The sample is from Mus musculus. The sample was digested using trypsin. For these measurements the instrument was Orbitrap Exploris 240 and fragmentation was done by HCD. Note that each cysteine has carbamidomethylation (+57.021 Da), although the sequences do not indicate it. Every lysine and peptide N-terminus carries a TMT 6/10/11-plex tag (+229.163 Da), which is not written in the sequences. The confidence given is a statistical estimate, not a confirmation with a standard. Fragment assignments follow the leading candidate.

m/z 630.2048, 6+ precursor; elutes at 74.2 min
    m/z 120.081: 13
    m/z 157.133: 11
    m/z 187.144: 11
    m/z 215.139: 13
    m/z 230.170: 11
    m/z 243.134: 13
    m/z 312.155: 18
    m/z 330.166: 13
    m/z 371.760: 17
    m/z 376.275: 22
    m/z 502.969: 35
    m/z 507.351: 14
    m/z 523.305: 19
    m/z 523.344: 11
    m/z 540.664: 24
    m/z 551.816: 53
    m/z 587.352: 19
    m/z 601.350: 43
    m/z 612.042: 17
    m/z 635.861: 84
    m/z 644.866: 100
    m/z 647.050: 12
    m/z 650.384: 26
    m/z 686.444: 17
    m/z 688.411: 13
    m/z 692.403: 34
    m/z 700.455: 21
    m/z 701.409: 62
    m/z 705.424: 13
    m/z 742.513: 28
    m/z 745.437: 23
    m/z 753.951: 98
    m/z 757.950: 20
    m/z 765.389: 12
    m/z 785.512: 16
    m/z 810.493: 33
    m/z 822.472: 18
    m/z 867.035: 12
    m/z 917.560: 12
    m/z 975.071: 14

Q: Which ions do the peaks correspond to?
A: internal TI-CO (187.144), internal TI (215.139), cleaved tag (230.170), internal LE (243.134), internal LDT-H2O (312.155), internal LDT (330.166), y4++ (371.760), y11+++ (502.969), b6++ (523.305), y12+++ (540.664), b7++ (551.816), b8++ (601.350), y14+++ (612.042), b9-H2O++ (635.861), b9++ (644.866), y15+++ (650.384), b10-H2O++ (692.403), b10++ (701.409), y10++ (705.424), y4 (742.513), y11-NH3++ (745.437), y11++ (753.951), b11++ (757.950), y12++ (810.493), b12++ (822.472), y13++ (867.035), y14++ (917.560), y15++ (975.071)

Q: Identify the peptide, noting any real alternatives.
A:
1. KEGNASGVSLLEALDTILPPTRPTDKPLR (prob. 99%)